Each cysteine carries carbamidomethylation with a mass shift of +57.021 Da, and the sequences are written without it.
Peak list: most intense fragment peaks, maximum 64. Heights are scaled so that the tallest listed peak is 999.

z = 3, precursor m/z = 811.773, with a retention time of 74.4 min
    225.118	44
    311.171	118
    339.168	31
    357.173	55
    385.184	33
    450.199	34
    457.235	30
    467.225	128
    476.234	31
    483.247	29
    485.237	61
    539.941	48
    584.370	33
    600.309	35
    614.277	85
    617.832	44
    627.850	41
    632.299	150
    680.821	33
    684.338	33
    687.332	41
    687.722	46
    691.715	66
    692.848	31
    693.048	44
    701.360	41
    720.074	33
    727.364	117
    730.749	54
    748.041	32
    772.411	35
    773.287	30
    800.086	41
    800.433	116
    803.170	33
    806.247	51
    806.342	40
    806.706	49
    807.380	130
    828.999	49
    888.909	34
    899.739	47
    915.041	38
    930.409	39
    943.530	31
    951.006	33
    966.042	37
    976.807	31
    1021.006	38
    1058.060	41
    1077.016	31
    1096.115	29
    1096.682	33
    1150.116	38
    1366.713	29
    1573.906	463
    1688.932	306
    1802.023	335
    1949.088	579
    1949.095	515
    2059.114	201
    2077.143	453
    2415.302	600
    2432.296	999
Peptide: ENLQFIDPLLHGIKPIENNTK
Reliability: good
Monoisotopic mass: 2432.3064 Da; Matched intensity: 43%; Source protein: PrgI family protein (SAMN05444388_11241, A0A1M5TU18); Taxon: Flavobacterium johnsoniae; Measured neutral mass: 2432.297 Da
Labelled peaks: 339.168 b3-H2O | 357.173 b3 | 467.225 b4-H2O | 485.237 b4 | 632.299 b5 | 693.048 y18^3 | 701.360 y6-NH3 | 727.364 b6-H2O | 730.749 y19^3 | 943.530 y8 | 966.042 y17-H2O^2 | 1573.906 y14 | 1688.932 y15 | 1802.023 y16 | 1949.088 y17 | 2059.114 y18-H2O | 2077.143 y18

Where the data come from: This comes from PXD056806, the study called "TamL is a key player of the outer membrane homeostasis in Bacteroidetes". The analysed material came from Flavobacterium johnsoniae. Digestion of the proteins employed trypsin. Tandem mass spectra were obtained on timsTOF Pro.